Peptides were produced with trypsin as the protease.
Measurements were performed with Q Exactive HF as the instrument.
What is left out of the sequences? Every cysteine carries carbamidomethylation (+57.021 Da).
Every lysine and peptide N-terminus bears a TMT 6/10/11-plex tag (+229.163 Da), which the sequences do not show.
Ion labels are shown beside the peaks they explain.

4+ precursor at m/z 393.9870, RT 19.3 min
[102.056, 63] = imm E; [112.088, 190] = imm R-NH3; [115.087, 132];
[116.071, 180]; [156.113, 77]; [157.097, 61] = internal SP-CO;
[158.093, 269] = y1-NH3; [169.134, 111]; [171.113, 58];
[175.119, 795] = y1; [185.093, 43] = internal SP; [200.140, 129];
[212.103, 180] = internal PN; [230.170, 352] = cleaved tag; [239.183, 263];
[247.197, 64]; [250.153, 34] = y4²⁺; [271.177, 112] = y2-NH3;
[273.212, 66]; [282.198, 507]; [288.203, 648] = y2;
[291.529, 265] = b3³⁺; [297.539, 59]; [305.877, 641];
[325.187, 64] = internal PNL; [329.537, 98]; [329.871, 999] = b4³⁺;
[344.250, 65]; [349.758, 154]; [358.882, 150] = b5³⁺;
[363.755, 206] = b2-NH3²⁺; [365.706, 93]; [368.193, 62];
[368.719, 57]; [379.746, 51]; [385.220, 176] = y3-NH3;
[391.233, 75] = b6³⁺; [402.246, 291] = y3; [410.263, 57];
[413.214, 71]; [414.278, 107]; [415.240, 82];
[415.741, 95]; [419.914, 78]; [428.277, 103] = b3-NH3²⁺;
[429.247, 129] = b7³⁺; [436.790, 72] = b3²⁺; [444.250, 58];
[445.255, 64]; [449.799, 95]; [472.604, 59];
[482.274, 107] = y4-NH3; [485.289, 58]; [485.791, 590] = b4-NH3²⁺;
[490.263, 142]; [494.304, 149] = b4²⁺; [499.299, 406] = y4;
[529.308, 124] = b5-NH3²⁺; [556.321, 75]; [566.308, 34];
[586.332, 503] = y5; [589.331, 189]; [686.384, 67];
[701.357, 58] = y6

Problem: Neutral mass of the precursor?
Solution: 1571.919 Da, the result of (m/z minus 1.00728) times 4.

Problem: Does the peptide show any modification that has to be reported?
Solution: Nope.

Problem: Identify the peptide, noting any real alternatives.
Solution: RKEDSPNLR
Estimated probability: 0.99

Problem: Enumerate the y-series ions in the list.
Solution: y1, y2, y3, y4, y5 and y6.

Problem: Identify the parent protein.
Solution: Glutathione S-transferase omega-1 (Gsto1, O09131), residues 135 to 143.